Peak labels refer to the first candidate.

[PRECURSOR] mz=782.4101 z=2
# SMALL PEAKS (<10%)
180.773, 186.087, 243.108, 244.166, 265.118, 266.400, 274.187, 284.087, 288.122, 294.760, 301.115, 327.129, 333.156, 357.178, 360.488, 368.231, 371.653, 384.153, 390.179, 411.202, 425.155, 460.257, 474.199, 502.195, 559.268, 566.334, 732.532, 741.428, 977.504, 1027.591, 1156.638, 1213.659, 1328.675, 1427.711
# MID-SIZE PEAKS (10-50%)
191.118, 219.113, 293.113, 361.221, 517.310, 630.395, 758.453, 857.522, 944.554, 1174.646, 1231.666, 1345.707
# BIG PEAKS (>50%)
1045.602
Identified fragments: 274.187 y2 +VR, 361.221 y3 +S, 517.310 y5 +GV, 630.395 y6 +I, 758.453 y7 +Q, 857.522 y8 +V, 944.554 y9 +S, 1045.602 y10 +T, 1174.646 y11 +E, 1231.666 y12 +G, 1345.707 y13 +N, 219.113 b2 +FA, 333.156 b3 +N, 390.179 b4 +G, 741.428 y7-NH3, 1027.591 y10-H2O, 1156.638 y11-H2O, 1213.659 y12-H2O, 1328.675 y13-NH3, 502.195 b5-NH3, 191.118 a2, 186.087 AN internal, 243.108 ANG internal, 288.122 GET internal, 301.115 NGE internal
Sequences that fit:
1. FANGETSVQIGVSVR - 99%
Modifications: none
Molecular formula: C67H110N20O23
Theoretical neutral mass: 1562.8053 Da
Cleavages seen: 11 of 14
Protein: Ribose-phosphate pyrophosphokinase 1 (PRS1, P32895)
Precursor neutral mass: 1562.806 Da
Order not shown by the fragments: F1-A2, G11-V12, V14-R15

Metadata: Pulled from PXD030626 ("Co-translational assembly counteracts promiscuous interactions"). Material from Saccharomyces cerevisiae was analysed. Conditions of this sample: material: affinity pull-down eluate. Digest: trypsin. Which instrument? Orbitrap Fusion Lumos. The peak lists were processed by MaxQuant, which moves fragments of known charge to their 1+ m/z.